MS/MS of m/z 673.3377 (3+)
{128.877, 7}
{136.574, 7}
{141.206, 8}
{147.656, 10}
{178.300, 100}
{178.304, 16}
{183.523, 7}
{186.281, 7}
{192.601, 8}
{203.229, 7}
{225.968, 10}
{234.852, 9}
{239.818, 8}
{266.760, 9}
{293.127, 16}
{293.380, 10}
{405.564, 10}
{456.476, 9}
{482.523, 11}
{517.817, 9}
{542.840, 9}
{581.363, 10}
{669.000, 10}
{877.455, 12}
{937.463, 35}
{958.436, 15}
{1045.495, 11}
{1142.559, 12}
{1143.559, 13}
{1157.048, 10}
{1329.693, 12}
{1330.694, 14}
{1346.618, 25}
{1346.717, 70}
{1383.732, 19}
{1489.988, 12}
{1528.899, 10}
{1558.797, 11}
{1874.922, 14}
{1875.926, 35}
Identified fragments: z18^2 at 937.463, z13 at 1383.732, c2 at 293.127, z9 at 958.436, z18+1 at 1874.922, z11+1 at 1143.559, c8 at 877.455, z11 at 1142.559, y10 at 1045.495
Possible peptides:
* QM(ox)SGAQIKIANPVEGSTDR - 90%
Molecular formula: C82H140N26O31S | Matched intensity: 23% | Backbone bonds with an ion: 5 of 18 | Protein: Poly(rC)-binding protein 2 (PCBP2, Q15366) | Residues: 315-333 | Taxon: Homo sapiens | Stretches of unproven order: S3-Q6, I7-K8, I9-A10, N11-R19

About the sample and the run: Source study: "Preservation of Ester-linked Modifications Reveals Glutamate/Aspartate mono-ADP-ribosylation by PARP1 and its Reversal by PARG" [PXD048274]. Origin (species): Homo sapiens. The sample: strain: U2OS; material: cells; genotype: HPF1 knockout; treatment: hydrogen peroxide; dose: 2 mM; time: 10 min; extract: whole cell lysate, mono-ADP-ribose peptide enrichment. Digestion: trypsin. Spectra from Orbitrap Fusion Lumos, fragmentation method ETD.